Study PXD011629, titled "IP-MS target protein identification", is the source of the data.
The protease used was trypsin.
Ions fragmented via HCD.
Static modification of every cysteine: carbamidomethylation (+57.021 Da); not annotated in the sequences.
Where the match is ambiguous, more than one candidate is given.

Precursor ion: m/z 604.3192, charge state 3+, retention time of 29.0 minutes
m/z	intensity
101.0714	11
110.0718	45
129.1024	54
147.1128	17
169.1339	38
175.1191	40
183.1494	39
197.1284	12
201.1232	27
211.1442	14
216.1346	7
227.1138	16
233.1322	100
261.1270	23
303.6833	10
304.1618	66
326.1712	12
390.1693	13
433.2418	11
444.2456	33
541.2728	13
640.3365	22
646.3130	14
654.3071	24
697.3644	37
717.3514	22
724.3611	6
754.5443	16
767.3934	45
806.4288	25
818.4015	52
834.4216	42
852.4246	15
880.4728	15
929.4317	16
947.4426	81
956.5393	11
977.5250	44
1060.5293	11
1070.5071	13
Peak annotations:
m/z 175.1191: y1 +R
m/z 654.3071: y5
m/z 767.3934: y6 +L
m/z 880.4728: y7 +I
m/z 977.5250: y8 +P
m/z 640.3365: b6
m/z 697.3644: b7 +G
m/z 834.4216: b8 +H
m/z 227.1138: b2-NH3
m/z 806.4288: a8
m/z 110.0718: imm H
Top candidate: SRPLAN(+0.98)GHPILNNNHR
Confidence: highly likely, 85%
PTMs: deamidation on N6; Molecular formula: C76H123N29O23; Backbone bonds with an ion: 7 of 15; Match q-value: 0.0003; From protein: Ceramide synthase 2 (CERS2, Q96G23); Position in protein: 362-377; Organism: Homo sapiens; Observed mass: 1809.936 Da